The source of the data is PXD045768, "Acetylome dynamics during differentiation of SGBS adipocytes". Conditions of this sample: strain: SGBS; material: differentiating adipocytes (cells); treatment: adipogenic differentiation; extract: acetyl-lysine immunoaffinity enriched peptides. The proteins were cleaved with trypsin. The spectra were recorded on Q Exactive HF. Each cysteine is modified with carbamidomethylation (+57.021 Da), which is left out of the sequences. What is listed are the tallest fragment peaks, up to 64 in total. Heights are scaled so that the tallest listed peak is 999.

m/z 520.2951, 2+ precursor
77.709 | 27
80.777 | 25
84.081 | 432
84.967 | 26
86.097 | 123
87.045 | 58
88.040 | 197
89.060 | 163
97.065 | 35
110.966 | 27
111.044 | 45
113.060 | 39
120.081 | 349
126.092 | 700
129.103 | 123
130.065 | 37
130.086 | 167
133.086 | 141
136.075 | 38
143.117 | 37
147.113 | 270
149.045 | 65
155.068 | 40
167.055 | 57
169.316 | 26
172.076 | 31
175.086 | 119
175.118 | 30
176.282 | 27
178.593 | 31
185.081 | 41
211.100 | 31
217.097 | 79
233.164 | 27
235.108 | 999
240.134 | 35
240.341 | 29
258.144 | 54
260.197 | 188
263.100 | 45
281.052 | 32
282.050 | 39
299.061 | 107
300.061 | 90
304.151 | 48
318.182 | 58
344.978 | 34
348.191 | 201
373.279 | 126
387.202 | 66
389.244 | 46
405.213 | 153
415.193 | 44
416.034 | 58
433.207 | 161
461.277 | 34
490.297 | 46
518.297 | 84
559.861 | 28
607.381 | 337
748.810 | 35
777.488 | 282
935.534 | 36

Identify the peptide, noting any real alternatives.
DFK(+42.01)SFLLK
P(correct): 98%

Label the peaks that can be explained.
a2+ = 235.108; immonium K(ac)-NH3 = 126.092; immonium K-NH3 = 84.081; immonium F = 120.081; y5+ = 607.381; y6+ = 777.488; y1+ = 147.113; int(SFL) = 348.191; a1+ = 88.040; y2+ = 260.197; y1-NH3+ = 130.086; b3+ = 433.207; a3+ = 405.213; y3+ = 373.279; y1-H2O+ = 129.103; immonium L/I = 86.097; int(K(+42.01)SFL) = 518.297; int(FK(+42.01)) = 318.182; int(K(+42.01)S) = 258.144; y6++ = 389.244; b2+ = 263.100; b3-H2O+ = 415.193; immonium K(ac) = 143.117; int(K(+42.01)S-H2O) = 240.134; int(SFLL) = 461.277

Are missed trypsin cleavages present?
Missed cleavages: none.

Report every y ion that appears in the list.
y1, y2, y3, y5 and y6.

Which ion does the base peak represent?
m/z 235.108 is labelled a2+, which refers to the first 2 residues (DF), charge 1+, minus CO.

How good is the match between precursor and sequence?
The calculated m/z equals 520.2948; accordingly, the error equals +0.6 ppm.